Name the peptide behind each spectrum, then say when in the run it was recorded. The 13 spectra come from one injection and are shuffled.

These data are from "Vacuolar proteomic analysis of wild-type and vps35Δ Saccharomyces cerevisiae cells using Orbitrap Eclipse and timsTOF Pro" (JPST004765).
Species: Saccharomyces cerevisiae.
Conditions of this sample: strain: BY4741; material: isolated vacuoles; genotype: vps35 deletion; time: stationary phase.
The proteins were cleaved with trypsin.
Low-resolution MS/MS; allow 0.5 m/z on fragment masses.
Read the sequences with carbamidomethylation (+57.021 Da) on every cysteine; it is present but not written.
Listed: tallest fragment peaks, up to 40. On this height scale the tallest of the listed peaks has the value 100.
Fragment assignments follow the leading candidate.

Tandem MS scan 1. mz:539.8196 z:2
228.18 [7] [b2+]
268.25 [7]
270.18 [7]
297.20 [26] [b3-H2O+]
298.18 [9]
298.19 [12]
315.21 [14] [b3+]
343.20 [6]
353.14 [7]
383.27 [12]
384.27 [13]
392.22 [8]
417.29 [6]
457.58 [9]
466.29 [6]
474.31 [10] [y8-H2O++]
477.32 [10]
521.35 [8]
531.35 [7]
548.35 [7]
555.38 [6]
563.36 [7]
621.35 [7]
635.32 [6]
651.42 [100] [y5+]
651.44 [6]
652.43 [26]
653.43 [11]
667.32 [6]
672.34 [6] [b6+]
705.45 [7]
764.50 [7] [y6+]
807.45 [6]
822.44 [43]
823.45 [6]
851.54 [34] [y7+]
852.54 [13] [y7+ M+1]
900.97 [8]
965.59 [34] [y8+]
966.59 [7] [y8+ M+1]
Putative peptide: LNSLPFFIK
Match confidence: secure
Could also be: nothing close
Eluted at 22.6 min

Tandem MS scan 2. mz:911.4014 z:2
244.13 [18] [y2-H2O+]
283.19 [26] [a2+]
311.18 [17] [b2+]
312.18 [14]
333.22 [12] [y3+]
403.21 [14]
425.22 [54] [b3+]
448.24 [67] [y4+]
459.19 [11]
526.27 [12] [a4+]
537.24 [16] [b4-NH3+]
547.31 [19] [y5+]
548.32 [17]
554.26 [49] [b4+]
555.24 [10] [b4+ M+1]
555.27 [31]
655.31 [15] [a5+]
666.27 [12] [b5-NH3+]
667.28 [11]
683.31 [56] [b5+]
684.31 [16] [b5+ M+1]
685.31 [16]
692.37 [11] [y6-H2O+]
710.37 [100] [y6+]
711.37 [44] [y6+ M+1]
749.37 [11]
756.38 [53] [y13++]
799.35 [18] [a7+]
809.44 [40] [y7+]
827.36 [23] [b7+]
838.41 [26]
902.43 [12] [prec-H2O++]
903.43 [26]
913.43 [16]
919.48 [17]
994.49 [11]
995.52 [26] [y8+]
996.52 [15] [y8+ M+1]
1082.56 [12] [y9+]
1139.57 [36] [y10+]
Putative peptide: FYNEEGSWVYVDADK
Match confidence: secure
Could also be: nothing close
Eluted at 17.3 min

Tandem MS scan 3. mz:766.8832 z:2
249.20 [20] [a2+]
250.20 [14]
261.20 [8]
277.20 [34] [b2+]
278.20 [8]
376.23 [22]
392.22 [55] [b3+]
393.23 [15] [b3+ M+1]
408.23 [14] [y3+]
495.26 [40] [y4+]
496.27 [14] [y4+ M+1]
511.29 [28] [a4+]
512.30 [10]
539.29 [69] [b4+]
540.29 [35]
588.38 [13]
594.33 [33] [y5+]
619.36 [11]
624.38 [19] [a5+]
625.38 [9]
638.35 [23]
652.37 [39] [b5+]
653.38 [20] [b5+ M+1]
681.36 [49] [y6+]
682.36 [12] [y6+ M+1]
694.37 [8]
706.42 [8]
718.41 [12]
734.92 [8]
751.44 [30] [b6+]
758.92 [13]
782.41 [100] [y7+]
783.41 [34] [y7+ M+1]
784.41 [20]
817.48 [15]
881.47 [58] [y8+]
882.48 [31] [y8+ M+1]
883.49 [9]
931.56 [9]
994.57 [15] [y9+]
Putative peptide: YIDFLVTSVSNM[+15.9949]K
Match confidence: secure
Could also be: nothing close
Eluted at 20.3 min

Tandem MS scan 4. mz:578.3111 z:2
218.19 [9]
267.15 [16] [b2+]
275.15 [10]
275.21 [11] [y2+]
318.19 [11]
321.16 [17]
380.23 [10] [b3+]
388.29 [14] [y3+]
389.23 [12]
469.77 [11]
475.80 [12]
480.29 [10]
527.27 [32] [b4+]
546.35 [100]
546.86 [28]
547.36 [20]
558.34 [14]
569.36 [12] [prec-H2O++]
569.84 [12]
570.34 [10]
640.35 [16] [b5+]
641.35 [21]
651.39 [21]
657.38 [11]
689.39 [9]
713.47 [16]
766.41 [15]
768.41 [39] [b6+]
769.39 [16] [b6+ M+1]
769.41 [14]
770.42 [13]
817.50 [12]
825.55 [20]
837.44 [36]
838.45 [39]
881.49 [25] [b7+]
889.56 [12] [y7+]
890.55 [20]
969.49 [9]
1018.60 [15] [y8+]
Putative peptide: HELM[+15.9949]IQLQK
Match confidence: secure
Could also be: nothing close
Eluted at 12.2 min

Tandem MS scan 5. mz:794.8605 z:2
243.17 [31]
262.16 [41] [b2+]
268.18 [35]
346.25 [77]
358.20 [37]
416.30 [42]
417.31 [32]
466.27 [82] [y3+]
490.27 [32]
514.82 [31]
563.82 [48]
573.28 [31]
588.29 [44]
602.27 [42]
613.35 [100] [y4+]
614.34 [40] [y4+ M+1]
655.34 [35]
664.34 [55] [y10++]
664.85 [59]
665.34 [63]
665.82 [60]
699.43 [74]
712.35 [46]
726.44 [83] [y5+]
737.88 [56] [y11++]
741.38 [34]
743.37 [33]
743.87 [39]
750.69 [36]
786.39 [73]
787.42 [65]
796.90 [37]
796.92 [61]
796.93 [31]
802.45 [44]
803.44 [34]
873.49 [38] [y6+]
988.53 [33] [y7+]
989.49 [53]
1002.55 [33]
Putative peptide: NFSDHDFIFYQR
Match confidence: secure
Could also be: nothing close
Eluted at 17.8 min

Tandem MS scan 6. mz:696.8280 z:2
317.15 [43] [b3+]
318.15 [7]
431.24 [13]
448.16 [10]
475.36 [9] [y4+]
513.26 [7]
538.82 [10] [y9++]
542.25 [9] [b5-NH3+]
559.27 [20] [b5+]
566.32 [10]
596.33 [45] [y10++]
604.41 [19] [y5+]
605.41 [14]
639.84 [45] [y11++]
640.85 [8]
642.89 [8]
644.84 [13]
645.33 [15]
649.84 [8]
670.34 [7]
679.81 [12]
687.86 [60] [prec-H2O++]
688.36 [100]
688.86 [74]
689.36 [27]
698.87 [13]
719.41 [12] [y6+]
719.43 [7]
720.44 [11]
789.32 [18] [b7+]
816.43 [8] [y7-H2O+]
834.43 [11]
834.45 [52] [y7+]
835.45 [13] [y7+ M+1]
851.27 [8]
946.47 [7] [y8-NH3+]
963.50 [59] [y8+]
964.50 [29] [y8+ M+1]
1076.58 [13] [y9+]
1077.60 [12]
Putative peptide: NSDLEDDESLKK
Match confidence: secure
Could also be: nothing close
Eluted at 8.3 min

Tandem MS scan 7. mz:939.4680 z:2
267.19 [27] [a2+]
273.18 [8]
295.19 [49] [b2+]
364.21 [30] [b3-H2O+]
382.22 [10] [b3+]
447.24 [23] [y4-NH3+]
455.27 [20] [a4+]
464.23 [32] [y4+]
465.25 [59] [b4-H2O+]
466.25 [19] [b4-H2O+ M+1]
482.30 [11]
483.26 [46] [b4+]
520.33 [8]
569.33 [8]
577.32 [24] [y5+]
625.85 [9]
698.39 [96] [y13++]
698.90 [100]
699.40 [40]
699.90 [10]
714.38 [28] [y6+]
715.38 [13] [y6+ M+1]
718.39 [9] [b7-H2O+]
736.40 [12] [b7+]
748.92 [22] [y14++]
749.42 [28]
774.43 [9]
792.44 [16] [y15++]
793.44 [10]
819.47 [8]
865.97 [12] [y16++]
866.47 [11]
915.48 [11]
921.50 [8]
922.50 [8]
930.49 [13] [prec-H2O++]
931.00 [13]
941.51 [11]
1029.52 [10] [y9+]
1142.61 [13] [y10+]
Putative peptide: FFSTPGVIDSLHLDSDK
Match confidence: secure
Could also be: nothing close
Eluted at 20.4 min

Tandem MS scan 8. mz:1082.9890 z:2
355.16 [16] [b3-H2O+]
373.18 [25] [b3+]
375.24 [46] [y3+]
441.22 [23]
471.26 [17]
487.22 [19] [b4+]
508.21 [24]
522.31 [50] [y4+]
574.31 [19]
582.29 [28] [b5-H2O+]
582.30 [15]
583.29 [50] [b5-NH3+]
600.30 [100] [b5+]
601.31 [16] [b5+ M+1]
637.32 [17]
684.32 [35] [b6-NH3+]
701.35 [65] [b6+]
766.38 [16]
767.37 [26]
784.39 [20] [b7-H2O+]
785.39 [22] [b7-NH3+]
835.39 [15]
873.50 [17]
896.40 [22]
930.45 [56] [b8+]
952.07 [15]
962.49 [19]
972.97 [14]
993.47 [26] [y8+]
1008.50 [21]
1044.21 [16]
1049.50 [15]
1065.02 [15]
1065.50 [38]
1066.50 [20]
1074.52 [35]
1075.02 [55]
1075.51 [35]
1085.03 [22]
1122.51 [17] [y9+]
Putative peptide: ENENLTTQIENNDQFNNK
Match confidence: secure
Could also be: nothing close
Eluted at 13.7 min

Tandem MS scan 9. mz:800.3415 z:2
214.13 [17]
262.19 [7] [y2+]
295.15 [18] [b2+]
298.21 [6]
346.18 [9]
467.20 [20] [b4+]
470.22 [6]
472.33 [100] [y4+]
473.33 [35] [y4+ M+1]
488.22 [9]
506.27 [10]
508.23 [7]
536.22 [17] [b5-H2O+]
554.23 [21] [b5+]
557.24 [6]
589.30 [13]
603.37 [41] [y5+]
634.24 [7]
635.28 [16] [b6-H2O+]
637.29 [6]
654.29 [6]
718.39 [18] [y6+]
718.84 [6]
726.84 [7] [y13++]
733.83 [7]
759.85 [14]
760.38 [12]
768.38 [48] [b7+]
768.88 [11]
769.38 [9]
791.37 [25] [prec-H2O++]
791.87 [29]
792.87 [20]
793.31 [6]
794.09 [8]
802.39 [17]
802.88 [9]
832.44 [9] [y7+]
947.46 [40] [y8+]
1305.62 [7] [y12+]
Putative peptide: FM[+15.9949]DGSVDNDMPISR
Match confidence: secure
Could also be: nothing close
Eluted at 13.5 min

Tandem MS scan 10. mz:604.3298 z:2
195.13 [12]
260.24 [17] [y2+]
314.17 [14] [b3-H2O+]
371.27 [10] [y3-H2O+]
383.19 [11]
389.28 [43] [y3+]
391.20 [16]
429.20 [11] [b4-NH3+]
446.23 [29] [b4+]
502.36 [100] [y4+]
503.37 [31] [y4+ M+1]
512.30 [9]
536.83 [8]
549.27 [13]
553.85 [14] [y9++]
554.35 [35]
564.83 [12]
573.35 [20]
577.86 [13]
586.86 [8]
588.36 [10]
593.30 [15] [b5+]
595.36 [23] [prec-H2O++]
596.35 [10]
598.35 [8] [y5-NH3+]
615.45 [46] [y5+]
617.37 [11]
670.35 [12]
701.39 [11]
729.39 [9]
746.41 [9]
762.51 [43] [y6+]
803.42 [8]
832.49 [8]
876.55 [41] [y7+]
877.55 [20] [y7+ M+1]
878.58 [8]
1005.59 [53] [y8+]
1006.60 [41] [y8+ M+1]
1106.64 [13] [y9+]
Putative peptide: TTENFILELK
Match confidence: secure
Could also be: nothing close
Eluted at 20.0 min

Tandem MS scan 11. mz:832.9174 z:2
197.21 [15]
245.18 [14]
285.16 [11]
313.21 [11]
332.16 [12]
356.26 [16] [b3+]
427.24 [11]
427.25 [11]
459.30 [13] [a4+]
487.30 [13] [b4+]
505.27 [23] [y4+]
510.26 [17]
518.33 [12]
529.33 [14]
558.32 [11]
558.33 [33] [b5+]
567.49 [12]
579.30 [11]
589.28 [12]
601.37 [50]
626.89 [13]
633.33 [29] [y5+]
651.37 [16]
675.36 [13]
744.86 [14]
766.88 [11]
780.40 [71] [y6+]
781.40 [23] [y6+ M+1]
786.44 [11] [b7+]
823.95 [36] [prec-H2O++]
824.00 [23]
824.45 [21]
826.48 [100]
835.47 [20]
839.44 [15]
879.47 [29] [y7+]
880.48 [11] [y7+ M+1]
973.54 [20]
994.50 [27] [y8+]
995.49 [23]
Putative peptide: LIEMALDVFQNSER
Match confidence: secure
Could also be: nothing close
Eluted at 22.9 min

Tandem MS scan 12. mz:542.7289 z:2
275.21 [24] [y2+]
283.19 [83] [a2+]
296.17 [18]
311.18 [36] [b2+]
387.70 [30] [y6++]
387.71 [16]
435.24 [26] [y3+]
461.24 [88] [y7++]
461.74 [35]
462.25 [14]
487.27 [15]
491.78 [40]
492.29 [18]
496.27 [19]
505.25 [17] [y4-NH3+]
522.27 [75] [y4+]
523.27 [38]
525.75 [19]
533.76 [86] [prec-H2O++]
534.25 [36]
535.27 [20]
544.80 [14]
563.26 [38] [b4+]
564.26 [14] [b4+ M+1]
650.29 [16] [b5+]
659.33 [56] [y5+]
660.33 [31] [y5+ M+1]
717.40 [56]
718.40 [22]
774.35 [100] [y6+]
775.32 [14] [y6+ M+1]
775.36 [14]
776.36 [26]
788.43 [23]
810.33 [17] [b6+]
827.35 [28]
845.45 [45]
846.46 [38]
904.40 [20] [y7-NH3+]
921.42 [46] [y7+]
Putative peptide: YFDHSCQK
Match confidence: secure
Could also be: nothing close
Eluted at 6.7 min

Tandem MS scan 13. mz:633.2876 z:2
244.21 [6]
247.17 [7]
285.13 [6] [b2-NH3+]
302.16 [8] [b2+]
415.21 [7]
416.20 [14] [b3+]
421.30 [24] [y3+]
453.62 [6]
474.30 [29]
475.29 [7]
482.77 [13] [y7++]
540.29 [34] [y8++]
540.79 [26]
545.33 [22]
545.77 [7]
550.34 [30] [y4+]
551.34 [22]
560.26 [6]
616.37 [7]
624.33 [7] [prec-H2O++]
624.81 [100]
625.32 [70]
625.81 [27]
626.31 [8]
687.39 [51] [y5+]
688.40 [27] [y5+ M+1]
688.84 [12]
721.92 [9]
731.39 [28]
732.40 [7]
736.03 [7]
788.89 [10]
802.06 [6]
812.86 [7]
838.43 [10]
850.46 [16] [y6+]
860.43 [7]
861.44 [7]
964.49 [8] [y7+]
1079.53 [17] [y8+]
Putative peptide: WDNYHEFVR
Match confidence: secure
Could also be: nothing close
Eluted at 13.2 min